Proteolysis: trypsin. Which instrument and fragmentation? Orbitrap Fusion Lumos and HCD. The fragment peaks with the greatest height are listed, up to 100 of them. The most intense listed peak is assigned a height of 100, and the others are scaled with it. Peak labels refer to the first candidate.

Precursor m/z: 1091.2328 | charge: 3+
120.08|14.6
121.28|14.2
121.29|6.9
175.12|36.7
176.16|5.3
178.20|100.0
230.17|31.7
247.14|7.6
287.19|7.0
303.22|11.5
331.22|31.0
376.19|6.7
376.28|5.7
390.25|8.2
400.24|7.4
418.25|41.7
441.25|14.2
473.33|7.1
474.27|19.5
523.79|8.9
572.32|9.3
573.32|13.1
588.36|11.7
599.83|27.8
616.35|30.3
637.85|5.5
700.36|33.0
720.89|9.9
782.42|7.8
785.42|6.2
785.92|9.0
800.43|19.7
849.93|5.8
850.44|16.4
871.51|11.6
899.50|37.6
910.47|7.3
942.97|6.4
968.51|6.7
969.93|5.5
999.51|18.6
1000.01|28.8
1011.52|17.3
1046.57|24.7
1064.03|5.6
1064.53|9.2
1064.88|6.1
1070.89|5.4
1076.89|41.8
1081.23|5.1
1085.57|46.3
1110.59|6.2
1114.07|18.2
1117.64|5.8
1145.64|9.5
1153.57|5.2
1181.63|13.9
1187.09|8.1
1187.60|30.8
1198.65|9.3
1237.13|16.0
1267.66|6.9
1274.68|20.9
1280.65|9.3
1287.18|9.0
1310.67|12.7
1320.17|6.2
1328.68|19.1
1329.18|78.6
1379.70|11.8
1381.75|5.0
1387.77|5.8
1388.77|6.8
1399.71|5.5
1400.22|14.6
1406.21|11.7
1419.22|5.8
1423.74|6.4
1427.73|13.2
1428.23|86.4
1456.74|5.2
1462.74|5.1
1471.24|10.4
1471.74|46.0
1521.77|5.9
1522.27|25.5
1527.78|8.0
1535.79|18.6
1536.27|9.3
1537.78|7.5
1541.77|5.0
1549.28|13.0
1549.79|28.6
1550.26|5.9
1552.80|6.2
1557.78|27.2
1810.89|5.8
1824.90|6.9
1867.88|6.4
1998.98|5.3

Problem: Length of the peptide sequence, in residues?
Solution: 28 residues in total.

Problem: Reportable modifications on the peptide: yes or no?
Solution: Yes. Mods: a TMT 6/10/11-plex tag on the N-terminus.

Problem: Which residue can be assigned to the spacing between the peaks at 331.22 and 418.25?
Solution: The gap amounts to 87.03; the matching residue is serine (S) at residue mass 87.03.

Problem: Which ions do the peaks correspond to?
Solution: 175.12 y1 +R, 474.27 y4 +AVE, 700.36 y6 +PE, 1198.65 y11, 599.83 y11 2+, 720.89 y13 2+ +LE, 785.42 y14 2+ +E, 849.93 y15 2+ +E, 942.97 y17 2+ +GE, 999.51 y18 2+ +L, 1064.03 y19 2+ +E, 1187.09 y21 2+ +FV, 1328.68 y24 2+ +PSV, 1427.73 y26 2+ +PT, 1471.24 y27 2+ +S, 331.22 b1 +[+229.1629]-T, 418.25 b2 +S, 616.35 b4 +PT, 800.43 b6 +PS, 899.50 b7 +V, 1046.57 b8 +F, 1145.64 b9 +V, 1274.68 b10 +E, 1387.77 b11 +L, 1399.71 b24 2+, 910.47 y8-NH3, 1011.52 y9-NH3, 1110.59 y10-NH3, 1181.63 y11-NH3, 1310.67 y12-NH3, 1423.74 y13-NH3, 1552.80 y14-NH3, 1810.89 y16-NH3, 1320.17 y24-NH3 2+, 1419.22 y26-NH3 2+, 400.24 b2-H2O, 782.42 b6-H2O, 303.22 a1, 390.25 a2, 588.36 a4, 871.51 a7, 1117.64 a9, 1085.57 prec-NH3 3+, 247.14 int(VF), 376.19 int(FVE), 120.08 immonium F, 230.17 whole tag, 785.92 y14 2+ isotope, 1000.01 y18 2+ isotope, 1064.53 y19 2+ isotope, 1388.77 b11 isotope, 1400.22 b24 2+ isotope

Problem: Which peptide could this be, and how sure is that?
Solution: [+229.1629]-TSPTPSVFVELGEEELEAVTARPEAVER
P(correct): 99%

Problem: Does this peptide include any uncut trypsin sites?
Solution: No missed cleavages.

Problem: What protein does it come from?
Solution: Bcl-2-like protein 13 (Bcl2l13, P59017), residues 342 to 369.